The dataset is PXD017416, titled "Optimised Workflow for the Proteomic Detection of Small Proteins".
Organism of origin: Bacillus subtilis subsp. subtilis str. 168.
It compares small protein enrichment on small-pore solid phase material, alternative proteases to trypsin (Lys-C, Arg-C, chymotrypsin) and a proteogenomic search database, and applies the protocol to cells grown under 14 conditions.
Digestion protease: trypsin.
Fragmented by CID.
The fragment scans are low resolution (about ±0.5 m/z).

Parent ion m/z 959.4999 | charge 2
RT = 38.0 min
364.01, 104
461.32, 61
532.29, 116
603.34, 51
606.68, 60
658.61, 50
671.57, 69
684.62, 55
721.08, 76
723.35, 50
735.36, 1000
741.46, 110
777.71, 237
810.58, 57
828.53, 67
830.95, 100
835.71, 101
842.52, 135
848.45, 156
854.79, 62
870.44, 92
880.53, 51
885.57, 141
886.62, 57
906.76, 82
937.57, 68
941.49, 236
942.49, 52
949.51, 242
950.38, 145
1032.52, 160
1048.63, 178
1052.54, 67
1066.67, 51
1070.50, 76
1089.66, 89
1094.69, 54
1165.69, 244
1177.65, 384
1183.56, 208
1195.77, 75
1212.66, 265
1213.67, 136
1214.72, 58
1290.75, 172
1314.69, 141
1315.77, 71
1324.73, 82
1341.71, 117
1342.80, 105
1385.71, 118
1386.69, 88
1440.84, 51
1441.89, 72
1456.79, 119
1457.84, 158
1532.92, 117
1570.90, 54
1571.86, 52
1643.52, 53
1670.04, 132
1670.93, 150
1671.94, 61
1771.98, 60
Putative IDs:
  SAVQGGQIEVTIPEYAGAK [confident, 99%]
Elemental formula: C84H136N22O29 | Error: +0.5 ppm | Intensity explained: 49% | Cleavages seen: 10 of 18 | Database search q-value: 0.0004 | Protein match: Putative uncharacterized protein YdcP (ydcP, P96633) | Position in protein: 49-67 | Protein's organism: Bacillus subtilis | Measured neutral mass: 1916.985 Da | Peptide ends: one end was not made by the enzyme | Residues the ladder does not order: S1-A2, G5-Q7, P13-A18
Peak labels:
735.36  y7
848.45  y8 +I
949.51  y9 +T
1048.63  y10 +V
1177.65  y11 +E
1290.75  y12 +I
1532.92  y15 +GGQ
830.95  y16^2+ +Q
880.53  y17^2+ +V
741.46  b8
870.44  b9 +E
1070.50  b11 +VT
1183.56  b12 +I
1771.98  b18
1457.84  y14-H2O
723.35  b8-H2O
1052.54  b11-H2O
1165.69  b12-H2O
941.49  a10
950.38  y9 isotope